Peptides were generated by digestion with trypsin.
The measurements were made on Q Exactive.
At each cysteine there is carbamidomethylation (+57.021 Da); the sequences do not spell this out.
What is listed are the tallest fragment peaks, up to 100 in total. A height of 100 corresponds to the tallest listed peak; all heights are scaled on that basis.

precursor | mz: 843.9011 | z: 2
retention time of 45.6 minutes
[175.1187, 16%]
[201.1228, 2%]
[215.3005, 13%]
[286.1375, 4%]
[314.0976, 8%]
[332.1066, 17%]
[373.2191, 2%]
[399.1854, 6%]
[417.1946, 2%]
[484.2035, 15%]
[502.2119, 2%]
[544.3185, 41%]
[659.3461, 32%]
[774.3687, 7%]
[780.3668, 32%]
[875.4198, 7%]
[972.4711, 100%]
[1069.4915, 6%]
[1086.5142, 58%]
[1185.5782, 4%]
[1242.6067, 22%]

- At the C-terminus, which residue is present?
  Arginine [R].

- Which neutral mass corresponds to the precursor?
  First m/z − 1.00728, then × 2: 1685.788 Da.

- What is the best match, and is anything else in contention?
  ESDLGVNPTDDGNVVR
Estimated probability: 99%

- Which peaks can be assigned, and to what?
  y1 = 175.1187 | internal-DLG = 286.1375 | b3-H2O = 314.0976 | b3 = 332.1066 | b5-H2O = 484.2035 | b5 = 502.2119 | y5 = 544.3185 | y6 = 659.3461 | y7 = 774.3687 | y8 = 875.4198 | y9 = 972.4711 | y10-NH3 = 1069.4915 | y10 = 1086.5142 | y11 = 1185.5782 | y12 = 1242.6067

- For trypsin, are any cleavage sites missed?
  Zero missed sites.